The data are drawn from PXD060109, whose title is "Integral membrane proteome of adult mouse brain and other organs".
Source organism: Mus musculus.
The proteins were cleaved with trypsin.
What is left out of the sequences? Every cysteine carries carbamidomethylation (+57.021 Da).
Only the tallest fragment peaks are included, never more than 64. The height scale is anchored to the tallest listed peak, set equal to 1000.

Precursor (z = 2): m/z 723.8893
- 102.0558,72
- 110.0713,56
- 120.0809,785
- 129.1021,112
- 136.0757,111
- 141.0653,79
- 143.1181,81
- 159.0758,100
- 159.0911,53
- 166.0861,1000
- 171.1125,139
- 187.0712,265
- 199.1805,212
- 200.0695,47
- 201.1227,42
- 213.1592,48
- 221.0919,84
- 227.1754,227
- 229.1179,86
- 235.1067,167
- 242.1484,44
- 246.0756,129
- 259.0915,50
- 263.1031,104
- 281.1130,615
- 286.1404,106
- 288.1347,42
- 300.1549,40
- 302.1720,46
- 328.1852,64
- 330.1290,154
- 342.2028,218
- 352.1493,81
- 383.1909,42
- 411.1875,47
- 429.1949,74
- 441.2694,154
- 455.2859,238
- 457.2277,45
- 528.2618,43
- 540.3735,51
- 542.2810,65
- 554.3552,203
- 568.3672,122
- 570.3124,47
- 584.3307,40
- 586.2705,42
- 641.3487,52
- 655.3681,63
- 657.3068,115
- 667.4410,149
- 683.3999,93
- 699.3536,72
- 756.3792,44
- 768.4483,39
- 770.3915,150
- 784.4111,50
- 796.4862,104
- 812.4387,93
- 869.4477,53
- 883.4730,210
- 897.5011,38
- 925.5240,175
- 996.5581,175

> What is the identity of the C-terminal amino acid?
F, phenylalanine.

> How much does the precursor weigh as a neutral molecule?
Using (m/z − 1.00728) × 2, the mass is 1445.764 Da.

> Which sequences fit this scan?
ILLDLVEEAVADF - almost certain, 99%

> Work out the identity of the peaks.
102.0558 is immonium E, 120.0809 is immonium F, 143.1181 is int(AV-CO), 159.0758 is int(AD-CO), 166.0861 is y1, 171.1125 is int(AV), 187.0712 is int(AD), 199.1805 is a2, 201.1227 is int(LD-CO), 213.1592 is int(LV), 227.1754 is b2, 229.1179 is int(LD), 242.1484 is int(AVA), 259.0915 is int(EE), 263.1031 is y2-H2O, 281.1130 is y2, 286.1404 is int(VAD), 300.1549 is int(EAV), 328.1852 is int(DLV), 330.1290 is int(EEA), 342.2028 is int(LLD), 352.1493 is y3, 429.1949 is int(VEEA), 441.2694 is int(LDLV), 455.2859 is b4, 457.2277 is int(DLVE), 540.3735 is a5, 568.3672 is b5, 667.4410 is b6, 796.4862 is b7, 925.5240 is b8, 996.5581 is b9

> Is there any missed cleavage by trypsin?
No missed sites.

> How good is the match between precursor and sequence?
Against the calculated m/z of 723.8900, the error is -0.9 ppm.